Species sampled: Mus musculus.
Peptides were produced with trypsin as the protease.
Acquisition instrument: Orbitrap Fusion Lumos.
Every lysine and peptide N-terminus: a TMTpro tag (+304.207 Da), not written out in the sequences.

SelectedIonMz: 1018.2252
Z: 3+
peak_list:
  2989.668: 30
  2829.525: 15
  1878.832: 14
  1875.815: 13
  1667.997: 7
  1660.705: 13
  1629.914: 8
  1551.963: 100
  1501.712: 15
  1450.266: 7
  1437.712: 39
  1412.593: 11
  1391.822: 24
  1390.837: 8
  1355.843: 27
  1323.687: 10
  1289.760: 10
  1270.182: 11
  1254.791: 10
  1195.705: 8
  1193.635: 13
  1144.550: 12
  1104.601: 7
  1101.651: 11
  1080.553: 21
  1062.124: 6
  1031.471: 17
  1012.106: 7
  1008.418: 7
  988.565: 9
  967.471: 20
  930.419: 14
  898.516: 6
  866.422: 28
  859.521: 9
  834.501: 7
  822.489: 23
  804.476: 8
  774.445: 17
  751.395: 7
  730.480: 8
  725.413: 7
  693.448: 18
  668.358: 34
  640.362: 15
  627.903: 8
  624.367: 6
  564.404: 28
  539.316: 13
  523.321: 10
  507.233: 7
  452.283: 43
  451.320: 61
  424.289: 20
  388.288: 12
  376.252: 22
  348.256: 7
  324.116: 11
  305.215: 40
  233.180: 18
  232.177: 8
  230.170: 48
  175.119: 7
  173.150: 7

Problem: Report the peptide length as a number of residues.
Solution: Peptide length = 18 residues.

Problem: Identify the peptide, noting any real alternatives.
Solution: FSEM[Oxidation]DTLLEDPVTKEEIK
Assignment confidence: 99%
Not ruled out: n/a

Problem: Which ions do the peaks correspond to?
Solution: {"305.215": "intact tag", "424.289": "a1", "451.320": "y1", "452.283": "b1", "539.316": "b2", "564.404": "y2", "627.903": "y5^2", "640.362": "a3", "668.358": "b3", "693.448": "y3", "730.480": "PVTK internal", "751.395": "b4-CH4SO", "804.476": "y4-H2O", "822.489": "y4", "859.521": "PVTKE internal", "866.422": "b5-CH4SO", "898.516": "y10^2", "930.419": "b5", "967.471": "b6-CH4SO", "988.565": "PVTKEE internal", "1031.471": "b6", "1062.124": "y13^2", "1080.553": "b7-CH4SO", "1144.550": "b7", "1193.635": "b8-CH4SO", "1254.791": "y5", "1355.843": "y6", "1437.712": "b10-CH4SO", "1501.712": "b10", "1551.963": "y8"}

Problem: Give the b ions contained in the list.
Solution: b1, b2, b3, b5, b6, b7 and b10.